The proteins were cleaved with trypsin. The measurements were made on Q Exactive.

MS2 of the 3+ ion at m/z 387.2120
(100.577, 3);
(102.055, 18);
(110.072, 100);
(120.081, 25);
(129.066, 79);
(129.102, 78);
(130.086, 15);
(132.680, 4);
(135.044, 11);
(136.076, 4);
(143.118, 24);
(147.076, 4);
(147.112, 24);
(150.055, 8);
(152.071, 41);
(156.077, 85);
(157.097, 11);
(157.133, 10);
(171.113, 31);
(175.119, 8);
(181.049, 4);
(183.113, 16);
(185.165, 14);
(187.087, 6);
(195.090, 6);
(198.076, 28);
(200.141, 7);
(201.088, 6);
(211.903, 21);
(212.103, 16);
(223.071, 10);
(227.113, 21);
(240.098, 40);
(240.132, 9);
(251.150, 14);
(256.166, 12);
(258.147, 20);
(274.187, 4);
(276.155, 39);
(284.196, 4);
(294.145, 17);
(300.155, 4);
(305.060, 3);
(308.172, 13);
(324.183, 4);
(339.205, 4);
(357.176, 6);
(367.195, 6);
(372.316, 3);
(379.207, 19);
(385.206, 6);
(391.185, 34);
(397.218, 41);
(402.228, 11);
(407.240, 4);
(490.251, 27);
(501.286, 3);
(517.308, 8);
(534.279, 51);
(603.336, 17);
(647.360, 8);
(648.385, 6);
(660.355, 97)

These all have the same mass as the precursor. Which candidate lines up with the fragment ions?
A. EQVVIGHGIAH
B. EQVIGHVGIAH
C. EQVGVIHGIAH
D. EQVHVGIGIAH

C.

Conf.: confident
Interpreted peaks: a1 102.055, immonium H 110.072, y1 156.077, y2 227.113, b2-H2O 240.098, int. VGV 256.166, int. IHG 308.172, y6++ 324.183, b3 357.176, y4-H2O 379.207, y4 397.218, y8++ 402.228, int. GVIH 407.240, y5 534.279, y6 647.360